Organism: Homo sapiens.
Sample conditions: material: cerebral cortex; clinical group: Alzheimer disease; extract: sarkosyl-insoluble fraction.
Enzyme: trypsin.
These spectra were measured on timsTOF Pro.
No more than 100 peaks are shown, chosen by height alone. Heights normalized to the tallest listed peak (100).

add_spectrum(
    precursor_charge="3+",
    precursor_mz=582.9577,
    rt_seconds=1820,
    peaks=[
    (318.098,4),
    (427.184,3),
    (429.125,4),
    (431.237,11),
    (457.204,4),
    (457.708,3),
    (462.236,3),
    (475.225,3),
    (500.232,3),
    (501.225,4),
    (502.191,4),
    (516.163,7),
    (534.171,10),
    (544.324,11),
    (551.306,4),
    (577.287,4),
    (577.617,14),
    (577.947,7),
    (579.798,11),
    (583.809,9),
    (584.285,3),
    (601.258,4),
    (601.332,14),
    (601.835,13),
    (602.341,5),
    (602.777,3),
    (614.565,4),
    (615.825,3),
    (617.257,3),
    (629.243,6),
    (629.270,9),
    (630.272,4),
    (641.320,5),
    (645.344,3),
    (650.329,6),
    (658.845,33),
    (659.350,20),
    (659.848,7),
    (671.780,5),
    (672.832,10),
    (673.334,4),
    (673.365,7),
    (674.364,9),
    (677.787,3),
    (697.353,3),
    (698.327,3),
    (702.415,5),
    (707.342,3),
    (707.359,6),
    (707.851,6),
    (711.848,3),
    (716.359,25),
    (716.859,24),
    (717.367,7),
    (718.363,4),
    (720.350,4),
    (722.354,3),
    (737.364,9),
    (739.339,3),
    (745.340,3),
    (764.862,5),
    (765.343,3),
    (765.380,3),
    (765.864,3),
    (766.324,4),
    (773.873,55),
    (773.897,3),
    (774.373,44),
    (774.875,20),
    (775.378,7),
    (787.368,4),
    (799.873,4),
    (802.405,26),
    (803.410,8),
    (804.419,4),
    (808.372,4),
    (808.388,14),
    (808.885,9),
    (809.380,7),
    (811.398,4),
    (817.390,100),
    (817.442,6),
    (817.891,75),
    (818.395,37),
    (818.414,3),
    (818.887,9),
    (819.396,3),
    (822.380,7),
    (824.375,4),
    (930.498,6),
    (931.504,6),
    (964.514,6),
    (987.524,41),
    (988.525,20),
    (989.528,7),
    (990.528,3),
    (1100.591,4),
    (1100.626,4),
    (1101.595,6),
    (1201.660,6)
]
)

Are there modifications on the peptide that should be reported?
Yes. Mods: deamidation on N5.

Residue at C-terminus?
Arginine, written R.

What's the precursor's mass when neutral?
1745.851 Da; that is (m/z − 1.00728) times 3.

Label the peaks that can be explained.
y3 (431.237) | y4 (544.324) | y5 (673.365) | y6 (802.405) | y7 (930.498) | y8 (987.524) | y10 (1201.660) | y10^2 (601.332) | y11^2 (658.845) | y12^2 (716.359) | y13^2 (773.873) | y14^2 (817.390) | y11-17^2 (650.329) | y12-18^2 (707.359) | y12-17^2 (707.851) | y13-18^2 (764.862) | y14-18^2 (808.388) | b6-18 (629.243) | precursor-17^3 (577.287) | y10^2 13C (601.835) | y10^2 13C2 (602.341) | y11^2 13C (659.350) | y11^2 13C2 (659.848) | y12^2 13C (716.859) | y12^2 13C2 (717.367) | y13^2 13C (774.373) | y13^2 13C2 (774.875) | y13^2 13C3 (775.378) | y6 13C (803.410) | y6 13C2 (804.419) | y14-18^2 13C (808.885) | y14-18^2 13C2 (809.380) | y14^2 13C (817.891) | y14^2 13C2 (818.395) | y7 13C (931.504) | y8 13C (988.525) | y8 13C2 (989.528) | y8 13C3 (990.528)

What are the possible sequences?
LSDDN(+0.98)TIGKEEIQQR
Match probability: 0.99

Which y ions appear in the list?
y3, y4, y5, y6, y7, y8, y10, y11, y12, y13 and y14.

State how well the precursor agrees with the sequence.
The theoretical m/z is 582.9550, which gives an error of +4.6 ppm.